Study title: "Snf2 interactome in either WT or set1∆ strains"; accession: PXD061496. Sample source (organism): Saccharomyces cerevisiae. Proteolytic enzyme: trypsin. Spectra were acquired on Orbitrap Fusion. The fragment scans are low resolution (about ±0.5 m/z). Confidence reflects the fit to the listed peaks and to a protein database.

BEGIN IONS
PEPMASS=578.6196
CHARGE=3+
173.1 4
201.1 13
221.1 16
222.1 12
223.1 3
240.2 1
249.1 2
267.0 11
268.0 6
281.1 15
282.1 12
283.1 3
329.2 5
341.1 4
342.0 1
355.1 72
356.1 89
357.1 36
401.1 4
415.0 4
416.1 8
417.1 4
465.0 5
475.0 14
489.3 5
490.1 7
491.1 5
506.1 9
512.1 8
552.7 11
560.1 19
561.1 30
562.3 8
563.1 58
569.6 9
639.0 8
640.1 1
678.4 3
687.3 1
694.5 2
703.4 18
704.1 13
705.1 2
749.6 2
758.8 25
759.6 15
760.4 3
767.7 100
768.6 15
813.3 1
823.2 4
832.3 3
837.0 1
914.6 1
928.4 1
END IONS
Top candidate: AEQEDIIEKTESVDK
Certainty: confident, 99%
PTMs: none | Mass error: +0.2 ppm | Intensity explained: 25% | Bond coverage: 4 of 14 | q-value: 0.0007 | Protein: SWI/SNF complex subunit SWI3 (SWI3, P32591) | Protein positions: 245-259 | Protein's organism: Saccharomyces cerevisiae
Interpreted peaks:
- 767.7: y13^2
- 560.1: y5-NH3
- 703.4: y12^2
- 201.1: b2
- 512.1: y13^3
- 639.0: y11^2
- 329.2: b3
- 465.0: b8^2
- 173.1: a2
- 694.5: y12-H2O^2
- 928.4: b8